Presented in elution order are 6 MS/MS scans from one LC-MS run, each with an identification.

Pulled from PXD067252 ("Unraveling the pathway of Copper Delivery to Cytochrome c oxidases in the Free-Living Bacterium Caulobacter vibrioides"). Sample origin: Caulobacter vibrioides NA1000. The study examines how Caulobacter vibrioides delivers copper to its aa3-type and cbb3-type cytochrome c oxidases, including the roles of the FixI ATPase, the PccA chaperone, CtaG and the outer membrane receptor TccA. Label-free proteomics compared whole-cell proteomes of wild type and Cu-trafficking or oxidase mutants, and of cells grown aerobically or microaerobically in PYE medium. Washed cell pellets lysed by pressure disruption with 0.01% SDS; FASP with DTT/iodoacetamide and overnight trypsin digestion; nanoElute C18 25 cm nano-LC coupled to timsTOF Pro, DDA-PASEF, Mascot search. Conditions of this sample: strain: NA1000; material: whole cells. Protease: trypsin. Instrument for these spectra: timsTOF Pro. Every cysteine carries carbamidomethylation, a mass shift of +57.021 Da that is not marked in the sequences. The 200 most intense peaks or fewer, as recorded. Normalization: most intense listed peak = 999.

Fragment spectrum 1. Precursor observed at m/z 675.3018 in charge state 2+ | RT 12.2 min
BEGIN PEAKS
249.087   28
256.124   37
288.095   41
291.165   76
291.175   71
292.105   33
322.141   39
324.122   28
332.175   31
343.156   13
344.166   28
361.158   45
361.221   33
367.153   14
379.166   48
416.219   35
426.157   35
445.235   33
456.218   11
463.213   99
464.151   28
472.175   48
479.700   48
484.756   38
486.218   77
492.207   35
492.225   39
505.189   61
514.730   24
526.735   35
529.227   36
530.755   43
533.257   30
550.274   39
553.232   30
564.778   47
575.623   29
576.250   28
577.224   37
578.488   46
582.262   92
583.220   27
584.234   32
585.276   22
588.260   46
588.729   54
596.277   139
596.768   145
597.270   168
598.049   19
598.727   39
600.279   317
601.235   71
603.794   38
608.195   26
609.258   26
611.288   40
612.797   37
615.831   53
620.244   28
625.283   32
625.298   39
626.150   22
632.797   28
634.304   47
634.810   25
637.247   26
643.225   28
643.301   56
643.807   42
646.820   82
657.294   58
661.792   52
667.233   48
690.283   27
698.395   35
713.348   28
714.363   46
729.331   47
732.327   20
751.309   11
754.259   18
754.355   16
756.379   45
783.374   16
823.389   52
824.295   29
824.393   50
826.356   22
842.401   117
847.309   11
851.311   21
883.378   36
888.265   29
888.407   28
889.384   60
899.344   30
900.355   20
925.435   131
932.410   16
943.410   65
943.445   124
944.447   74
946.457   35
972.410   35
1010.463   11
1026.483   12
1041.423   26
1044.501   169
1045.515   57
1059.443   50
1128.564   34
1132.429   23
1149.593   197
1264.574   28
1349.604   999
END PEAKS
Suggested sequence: SAM(ox)TTEIHGDGSK
Posterior probability: 99%
Other contenders: none
Modifications: oxidation on M3 | Theoretical neutral mass: 1348.5929 Da | Intensity explained: 42% | Source protein: Thioredoxin reductase (CCNA_03013, A0A0H3CAI8)
Interpreted peaks: y3 at 291.165 | y5 at 463.213 | y6 at 600.279 | y7 at 713.348 | y8 at 842.401 | y9 at 943.445 | y10 at 1044.501 | y11 2+ at 596.277 | b6 at 637.247 | b10 at 1059.443 | y6-H2O at 582.262 | y9-H2O at 925.435 | y10-H2O at 1026.483 | b7-H2O at 732.327 | b8-CH4SO at 823.389 | b10-H2O at 1041.423 | a6 at 609.258 | prec-CH4SO 2+ at 643.301 | prec at 1349.604 | prec-CH4SO 2+ isotope at 643.807 | b8-CH4SO isotope at 824.393 | y9 isotope at 944.447

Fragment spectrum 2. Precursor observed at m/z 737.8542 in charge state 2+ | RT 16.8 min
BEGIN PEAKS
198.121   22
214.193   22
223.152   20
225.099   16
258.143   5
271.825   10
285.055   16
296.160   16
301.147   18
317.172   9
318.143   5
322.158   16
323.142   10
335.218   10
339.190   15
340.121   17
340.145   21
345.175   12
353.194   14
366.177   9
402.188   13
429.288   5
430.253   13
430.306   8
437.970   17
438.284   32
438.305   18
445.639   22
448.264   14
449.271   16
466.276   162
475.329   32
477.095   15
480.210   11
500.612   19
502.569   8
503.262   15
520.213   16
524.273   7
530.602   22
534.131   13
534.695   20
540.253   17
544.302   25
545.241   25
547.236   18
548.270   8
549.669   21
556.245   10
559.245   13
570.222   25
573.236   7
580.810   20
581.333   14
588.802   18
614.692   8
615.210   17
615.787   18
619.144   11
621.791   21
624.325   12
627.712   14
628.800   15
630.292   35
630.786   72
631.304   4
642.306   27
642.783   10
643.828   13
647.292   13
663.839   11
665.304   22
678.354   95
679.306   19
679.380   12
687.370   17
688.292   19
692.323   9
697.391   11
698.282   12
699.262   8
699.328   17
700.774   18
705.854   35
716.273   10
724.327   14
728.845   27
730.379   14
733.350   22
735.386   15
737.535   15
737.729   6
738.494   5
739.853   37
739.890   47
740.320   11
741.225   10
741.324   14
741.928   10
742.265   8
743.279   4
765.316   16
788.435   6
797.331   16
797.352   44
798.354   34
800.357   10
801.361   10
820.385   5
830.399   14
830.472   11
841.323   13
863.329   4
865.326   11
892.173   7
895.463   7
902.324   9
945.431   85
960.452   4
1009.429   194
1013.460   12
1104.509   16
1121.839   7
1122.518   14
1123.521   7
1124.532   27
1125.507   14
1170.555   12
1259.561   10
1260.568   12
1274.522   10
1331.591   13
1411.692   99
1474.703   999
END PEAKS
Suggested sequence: KSHIPDGPGYM(ox)EK
Posterior probability: 90%
Other contenders: none
Modifications: oxidation on M11 | Theoretical neutral mass: 1473.6922 Da | Intensity explained: 53% | Source protein: N-carbamoylputrescine amidase (CCNA_00212, A0A0H3C689)
Interpreted peaks: y6 at 740.320 | y7 at 797.352 | y9 at 1009.429 | y10 at 1122.518 | y11 at 1259.561 | y11 2+ at 630.292 | b3 at 353.194 | b4 at 466.276 | b6 at 678.354 | b7 at 735.386 | y2-H2O at 258.143 | y7-CH4SO at 733.350 | y9-CH4SO at 945.431 | y10-H2O at 1104.509 | y12-NH3 2+ at 665.304 | b2-H2O at 198.121 | b4-H2O at 448.264 | a4 at 438.284 | prec-CH4SO 2+ at 705.854 | prec-H2O 2+ at 728.845 | prec at 1474.703 | int(PGY) at 318.143 | y7 isotope at 798.354 | y10 isotope at 1123.521 | y11 isotope at 1260.568

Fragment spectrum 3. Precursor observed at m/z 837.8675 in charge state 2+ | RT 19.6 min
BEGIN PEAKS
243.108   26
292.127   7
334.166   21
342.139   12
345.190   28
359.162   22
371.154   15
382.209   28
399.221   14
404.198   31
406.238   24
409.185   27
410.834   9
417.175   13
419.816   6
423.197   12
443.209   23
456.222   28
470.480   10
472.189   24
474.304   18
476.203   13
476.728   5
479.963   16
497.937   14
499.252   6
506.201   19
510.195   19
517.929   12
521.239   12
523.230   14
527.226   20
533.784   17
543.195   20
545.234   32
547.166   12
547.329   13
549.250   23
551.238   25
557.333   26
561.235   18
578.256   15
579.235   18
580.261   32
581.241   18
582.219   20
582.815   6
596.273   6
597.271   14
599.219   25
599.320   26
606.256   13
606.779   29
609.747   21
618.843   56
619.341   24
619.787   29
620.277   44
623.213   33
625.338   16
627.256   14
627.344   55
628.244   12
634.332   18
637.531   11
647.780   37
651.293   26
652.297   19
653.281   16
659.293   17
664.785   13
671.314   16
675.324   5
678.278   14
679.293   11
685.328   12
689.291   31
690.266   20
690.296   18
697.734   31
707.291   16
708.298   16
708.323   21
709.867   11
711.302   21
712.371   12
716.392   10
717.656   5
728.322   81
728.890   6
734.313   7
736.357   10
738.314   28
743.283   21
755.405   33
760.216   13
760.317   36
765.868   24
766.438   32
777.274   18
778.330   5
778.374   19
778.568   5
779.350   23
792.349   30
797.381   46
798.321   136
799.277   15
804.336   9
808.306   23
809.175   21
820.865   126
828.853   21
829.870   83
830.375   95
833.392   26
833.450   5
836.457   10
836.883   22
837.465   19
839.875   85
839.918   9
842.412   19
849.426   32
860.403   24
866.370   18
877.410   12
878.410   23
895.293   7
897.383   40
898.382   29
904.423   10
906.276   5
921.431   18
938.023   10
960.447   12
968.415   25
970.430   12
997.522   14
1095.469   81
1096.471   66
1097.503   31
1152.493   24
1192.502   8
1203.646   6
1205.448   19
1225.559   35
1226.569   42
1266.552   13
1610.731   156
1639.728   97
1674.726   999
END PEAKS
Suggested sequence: YGTGAEQAVM(ox)AGNSM(ox)R
Posterior probability: 90%
Other contenders: none
Modifications: oxidation on M10 and oxidation on M15 | Theoretical neutral mass: 1673.7138 Da | Intensity explained: 17% | Source protein: HAD superfamily hydrolase (CCNA_02908, A0A0H3CAA1)
Interpreted peaks: y3 at 409.185 | y4 at 523.230 | y5 at 580.261 | y6 at 651.293 | y7 at 798.321 | y8 at 897.383 | y9 at 968.415 | b6 at 579.235 | b7 at 707.291 | b8 at 778.330 | b9 at 877.410 | b11 at 1095.469 | b12 at 1152.493 | b13 at 1266.552 | y4-NH3 at 506.201 | y8-CH4SO at 833.392 | y9-CH4SO at 904.423 | y9-NH3 2+ at 476.203 | b6-H2O at 561.235 | b7-H2O at 689.291 | b7-NH3 at 690.266 | b8-H2O at 760.317 | prec-H2O 2+ at 828.853 | y6 isotope at 652.297 | b7-H2O isotope at 690.296 | y8 isotope at 898.382 | b11 isotope at 1096.471

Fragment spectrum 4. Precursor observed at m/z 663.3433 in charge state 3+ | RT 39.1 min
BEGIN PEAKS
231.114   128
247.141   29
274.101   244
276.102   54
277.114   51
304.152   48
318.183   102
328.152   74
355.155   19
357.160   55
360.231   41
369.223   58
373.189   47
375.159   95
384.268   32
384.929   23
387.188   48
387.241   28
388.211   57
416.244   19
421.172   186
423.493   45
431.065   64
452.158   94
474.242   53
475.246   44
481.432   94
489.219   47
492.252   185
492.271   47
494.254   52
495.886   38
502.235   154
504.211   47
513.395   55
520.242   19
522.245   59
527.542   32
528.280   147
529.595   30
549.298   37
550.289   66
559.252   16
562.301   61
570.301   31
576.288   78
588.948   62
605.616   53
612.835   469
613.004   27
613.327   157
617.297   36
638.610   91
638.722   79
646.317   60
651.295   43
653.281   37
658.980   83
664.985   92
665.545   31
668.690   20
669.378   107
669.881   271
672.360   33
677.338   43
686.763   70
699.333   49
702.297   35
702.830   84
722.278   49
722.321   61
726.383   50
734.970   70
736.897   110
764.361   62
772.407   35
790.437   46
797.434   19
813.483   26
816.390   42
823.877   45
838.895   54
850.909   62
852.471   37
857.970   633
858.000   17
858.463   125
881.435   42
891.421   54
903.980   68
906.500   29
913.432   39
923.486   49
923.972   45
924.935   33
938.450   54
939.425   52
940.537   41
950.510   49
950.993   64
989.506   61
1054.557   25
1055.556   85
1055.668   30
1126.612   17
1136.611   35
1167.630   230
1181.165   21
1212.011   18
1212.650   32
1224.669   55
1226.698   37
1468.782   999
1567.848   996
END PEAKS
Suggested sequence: SGEFVMIGLPPREELGEK
Posterior probability: 90%
Other contenders: none
Modifications: none | Theoretical neutral mass: 1987.0085 Da | Intensity explained: 46% | Source protein: ferredoxin--NADP(+) reductase (CCNA_03314, A0A0H3CCT2)
Interpreted peaks: y9 at 1054.557 | y10 at 1167.630 | y11 at 1224.669 | y11 2+ at 612.835 | y12 2+ at 669.378 | y13 at 1468.782 | y14 at 1567.848 | y15 2+ at 857.970 | y17 2+ at 950.993 | b3 at 274.101 | b4 at 421.172 | b5 at 520.242 | b7 at 764.361 | y13-NH3 2+ at 726.383 | b5-H2O at 502.235 | int(VM) at 231.114 | int(REEL) at 528.280

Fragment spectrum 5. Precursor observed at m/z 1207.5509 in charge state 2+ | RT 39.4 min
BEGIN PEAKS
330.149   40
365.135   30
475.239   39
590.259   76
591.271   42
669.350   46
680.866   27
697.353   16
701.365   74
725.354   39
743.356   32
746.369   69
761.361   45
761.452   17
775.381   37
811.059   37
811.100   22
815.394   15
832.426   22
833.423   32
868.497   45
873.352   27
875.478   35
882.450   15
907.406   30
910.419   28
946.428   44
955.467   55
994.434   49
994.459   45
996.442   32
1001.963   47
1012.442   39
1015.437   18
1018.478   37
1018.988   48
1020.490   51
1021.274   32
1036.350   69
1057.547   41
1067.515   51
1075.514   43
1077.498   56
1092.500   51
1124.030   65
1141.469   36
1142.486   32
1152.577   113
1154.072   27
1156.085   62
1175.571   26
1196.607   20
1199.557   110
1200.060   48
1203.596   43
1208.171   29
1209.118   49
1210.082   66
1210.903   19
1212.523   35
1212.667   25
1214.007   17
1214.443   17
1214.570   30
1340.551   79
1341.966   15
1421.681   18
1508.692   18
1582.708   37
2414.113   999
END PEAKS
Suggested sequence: TYNPATLAELQAM(ox)SPGYDWNR
Posterior probability: 90%
Other contenders: none
Modifications: oxidation on M13 | Theoretical neutral mass: 2413.1009 Da | Intensity explained: 42% | Source protein: Zinc metalloprotease (CCNA_03619, A0A0H3CCN8)
Interpreted peaks: y3 at 475.239 | y4 at 590.259 | y7 at 907.406 | y8 at 994.434 | y9 at 1141.469 | y10 at 1212.523 | y11 at 1340.551 | y13 at 1582.708 | y18 2+ at 1018.478 | y19 2+ at 1075.514 | b8 at 832.426 | b7-H2O at 743.356 | b8-NH3 at 815.394 | prec at 2414.113 | y18 2+ isotope at 1018.988

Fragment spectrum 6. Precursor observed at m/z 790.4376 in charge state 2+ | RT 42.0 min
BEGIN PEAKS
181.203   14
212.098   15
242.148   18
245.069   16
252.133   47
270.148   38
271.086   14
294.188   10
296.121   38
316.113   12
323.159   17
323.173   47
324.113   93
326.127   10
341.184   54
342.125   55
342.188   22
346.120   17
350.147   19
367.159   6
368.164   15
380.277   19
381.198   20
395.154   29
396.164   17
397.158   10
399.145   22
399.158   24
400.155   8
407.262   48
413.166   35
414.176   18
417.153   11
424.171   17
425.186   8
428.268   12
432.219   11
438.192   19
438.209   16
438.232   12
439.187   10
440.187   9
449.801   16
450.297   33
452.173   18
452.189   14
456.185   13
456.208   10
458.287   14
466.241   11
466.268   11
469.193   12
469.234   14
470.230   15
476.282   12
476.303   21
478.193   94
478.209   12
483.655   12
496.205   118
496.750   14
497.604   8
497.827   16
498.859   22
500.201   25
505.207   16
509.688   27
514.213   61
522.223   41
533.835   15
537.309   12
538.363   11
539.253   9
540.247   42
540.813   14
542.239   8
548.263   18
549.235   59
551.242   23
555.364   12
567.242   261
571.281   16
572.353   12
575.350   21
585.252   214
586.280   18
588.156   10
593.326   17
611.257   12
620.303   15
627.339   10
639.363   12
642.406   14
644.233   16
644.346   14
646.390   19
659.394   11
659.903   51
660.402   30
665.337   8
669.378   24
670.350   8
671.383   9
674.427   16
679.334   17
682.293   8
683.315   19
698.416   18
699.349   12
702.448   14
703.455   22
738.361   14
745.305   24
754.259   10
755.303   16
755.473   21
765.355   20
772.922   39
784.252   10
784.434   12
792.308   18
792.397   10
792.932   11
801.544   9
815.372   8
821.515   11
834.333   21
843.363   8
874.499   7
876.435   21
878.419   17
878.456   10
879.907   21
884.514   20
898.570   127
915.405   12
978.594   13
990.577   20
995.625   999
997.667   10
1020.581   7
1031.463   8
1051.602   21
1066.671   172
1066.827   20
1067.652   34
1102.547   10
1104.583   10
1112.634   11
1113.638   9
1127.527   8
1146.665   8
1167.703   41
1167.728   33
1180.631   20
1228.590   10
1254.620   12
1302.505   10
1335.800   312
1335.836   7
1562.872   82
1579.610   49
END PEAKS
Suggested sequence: EDPATAPPVLLLTSR
Posterior probability: 99%
Other contenders: none
Modifications: none | Theoretical neutral mass: 1578.8617 Da | Intensity explained: 51% | Source protein: Two-component response regulator (CCNA_03434, A0A0H3CD95)
Interpreted peaks: y4 at 476.282 | y6 at 702.448 | y8 at 898.570 | y9 at 995.625 | y10 at 1066.671 | y10 2+ at 533.835 | y11 at 1167.703 | y13 at 1335.800 | b3 at 342.125 | b4 at 413.166 | b5 at 514.213 | b6 at 585.252 | b7 at 682.293 | b9 at 878.419 | b11 at 1104.583 | y9-NH3 at 978.594 | y11-H2O 2+ at 575.350 | y13-H2O 2+ at 659.394 | b4-H2O at 395.154 | b5-H2O at 496.205 | b6-H2O at 567.242 | int(PATA) at 341.184 | int(PPVL) at 407.262 | int(PATAP) at 438.232 | int(PATA) isotope at 342.188